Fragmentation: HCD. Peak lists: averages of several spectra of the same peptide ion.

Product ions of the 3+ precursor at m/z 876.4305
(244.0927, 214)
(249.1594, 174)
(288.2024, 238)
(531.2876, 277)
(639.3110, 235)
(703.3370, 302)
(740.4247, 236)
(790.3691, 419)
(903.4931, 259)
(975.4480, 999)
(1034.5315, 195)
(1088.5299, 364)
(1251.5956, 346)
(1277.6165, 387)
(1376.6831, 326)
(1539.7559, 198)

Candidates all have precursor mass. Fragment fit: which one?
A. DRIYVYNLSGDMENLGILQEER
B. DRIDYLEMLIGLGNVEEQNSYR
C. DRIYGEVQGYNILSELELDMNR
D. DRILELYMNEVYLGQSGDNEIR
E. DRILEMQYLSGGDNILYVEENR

D, which is DRILELYMNEVYLGQSGDNEIR. Matched fragment ions of the b and y series: 0 for A, 0 for B, 0 for C, 14 for D and 0 for E.

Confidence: 99%
Fragment ions: {"975.4480": "y9", "790.3691": "y7", "1277.6165": "b10", "1088.5299": "y10", "1251.5956": "y11", "1376.6831": "b11", "703.3370": "y6", "531.2876": "y4", "903.4931": "b7", "288.2024": "y2", "740.4247": "b6", "639.3110": "b10 2+", "244.0927": "int NE", "1539.7559": "b12", "1034.5315": "b8"}